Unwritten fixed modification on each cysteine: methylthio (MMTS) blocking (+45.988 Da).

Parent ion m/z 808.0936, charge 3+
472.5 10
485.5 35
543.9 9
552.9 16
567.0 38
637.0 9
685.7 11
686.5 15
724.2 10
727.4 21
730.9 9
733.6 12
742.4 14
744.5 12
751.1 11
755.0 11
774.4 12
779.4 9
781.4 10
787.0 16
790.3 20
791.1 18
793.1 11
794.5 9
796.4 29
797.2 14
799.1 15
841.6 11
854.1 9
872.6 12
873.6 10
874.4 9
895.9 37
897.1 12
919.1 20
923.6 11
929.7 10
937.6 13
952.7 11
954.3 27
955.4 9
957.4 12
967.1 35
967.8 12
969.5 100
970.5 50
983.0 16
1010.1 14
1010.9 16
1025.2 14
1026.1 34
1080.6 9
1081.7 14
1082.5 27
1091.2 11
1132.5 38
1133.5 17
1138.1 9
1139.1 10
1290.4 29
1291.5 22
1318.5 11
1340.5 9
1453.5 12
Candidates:
- IQTGGDGLTNFGEYPWTLVILK	high, 99%
Modified residues: none | Formula: C113H172N26O33 | Theoretical neutral mass: 2421.2580 Da | Mass error: +0.4 ppm | Explained intensity: 47% | Cleavages seen: 9 of 21 | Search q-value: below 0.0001 | Species: Bemisia tabaci | Precursor neutral mass: 2421.259 Da | Residues whose order the peaks leave open: I1-Q2, T3-L8, G12-E13, T17-K22
Peaks accounted for: y8^2 = 485.5 | b11^2 = 552.9 | y9^2 = 567.0 | y6 = 686.5 | b8-H2O or y12-H2O^2 = 724.2 | b14^2 = 727.4 | y12^2 = 733.6 | b8 = 742.4 | y13^2 = 790.3 | y7 = 872.6 | b10 = 957.4 | b18-H2O^2 = 967.1 | y8 = 969.5 | y8 iso1 = 970.5 | y20^2 = 1091.2 | y9 = 1132.5 | y9 iso1 = 1133.5 | b13 = 1290.4 | b13 iso1 = 1291.5 | y11 = 1318.5 | b14 = 1453.5

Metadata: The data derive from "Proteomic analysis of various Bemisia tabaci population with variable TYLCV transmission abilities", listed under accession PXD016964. Derived from Bemisia tabaci. Conditions of this sample: material: whole adult insects; medium: cotton seedlings. Protease: trypsin. For these measurements the instrument was LTQ Orbitrap Velos. MS2 resolution: low (0.5 m/z tolerance).